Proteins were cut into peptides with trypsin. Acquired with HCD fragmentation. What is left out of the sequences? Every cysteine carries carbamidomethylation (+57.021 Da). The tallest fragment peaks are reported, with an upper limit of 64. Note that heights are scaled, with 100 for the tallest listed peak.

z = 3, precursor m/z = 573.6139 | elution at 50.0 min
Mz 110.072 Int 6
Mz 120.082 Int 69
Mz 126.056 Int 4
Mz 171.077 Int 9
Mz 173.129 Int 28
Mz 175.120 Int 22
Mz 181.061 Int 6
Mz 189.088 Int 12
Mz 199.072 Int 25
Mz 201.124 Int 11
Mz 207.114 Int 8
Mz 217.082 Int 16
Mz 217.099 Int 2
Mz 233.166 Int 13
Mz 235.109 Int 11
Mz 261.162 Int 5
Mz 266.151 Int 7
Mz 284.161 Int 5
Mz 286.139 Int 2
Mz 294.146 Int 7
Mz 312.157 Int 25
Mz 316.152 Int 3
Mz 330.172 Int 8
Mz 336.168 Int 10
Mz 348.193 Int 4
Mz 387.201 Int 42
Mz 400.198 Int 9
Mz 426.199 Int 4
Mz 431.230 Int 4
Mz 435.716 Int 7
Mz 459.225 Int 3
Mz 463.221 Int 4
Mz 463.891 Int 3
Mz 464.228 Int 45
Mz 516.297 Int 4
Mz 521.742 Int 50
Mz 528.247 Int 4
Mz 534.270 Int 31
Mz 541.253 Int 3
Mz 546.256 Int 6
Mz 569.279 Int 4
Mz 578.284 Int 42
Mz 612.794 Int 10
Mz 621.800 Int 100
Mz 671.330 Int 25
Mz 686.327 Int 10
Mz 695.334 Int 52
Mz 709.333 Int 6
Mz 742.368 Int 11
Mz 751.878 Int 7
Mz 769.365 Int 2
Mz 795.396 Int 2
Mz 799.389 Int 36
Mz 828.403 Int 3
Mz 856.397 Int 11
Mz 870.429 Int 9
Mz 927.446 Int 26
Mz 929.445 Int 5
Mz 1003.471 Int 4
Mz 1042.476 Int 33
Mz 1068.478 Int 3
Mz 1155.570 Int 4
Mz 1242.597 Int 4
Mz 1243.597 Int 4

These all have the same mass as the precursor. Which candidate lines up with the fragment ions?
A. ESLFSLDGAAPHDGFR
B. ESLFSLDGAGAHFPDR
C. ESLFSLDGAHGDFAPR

Option B: ESLFSLDGAGAHFPDR. b and y ions matched to peaks: 19 for A, 22 for B and 18 for C.

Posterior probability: 99%
Interpreted peaks: 110.072 H immonium, 120.082 F immonium, 173.129 internal SL-CO, 175.120 y(1), 189.088 a(2), 199.072 b(2)-H2O, 201.124 internal SL, 207.114 internal FS-CO, 217.082 b(2), 217.099 internal FS-H2O, 233.166 internal LF-CO, 235.109 internal FS, 261.162 internal LF, 286.139 internal LDG, 312.157 b(3)-H2O, 316.152 internal SLD, 336.168 y(5)^2, 348.193 internal SLF, 387.201 y(3), 400.198 y(7)^2, 435.716 y(8)^2, 459.225 b(4)-H2O, 463.221 internal FSLD, 463.891 y(13)^3, 464.228 y(9)^2, 521.742 y(10)^2, 534.270 y(4), 546.256 b(5)-H2O, 569.279 y(11)-H2O^2, 578.284 y(11)^2, 612.794 y(12)-H2O^2, 621.800 y(12)^2, 671.330 y(5), 686.327 y(13)-H2O^2, 695.334 y(13)^2, 742.368 y(6), 751.878 y(14)^2, 795.396 y(15)^2, 799.389 y(7), 870.429 y(8), 927.446 y(9), 1042.476 y(10), 1155.570 y(11), 1242.597 y(12), 1243.597 y(12) 13C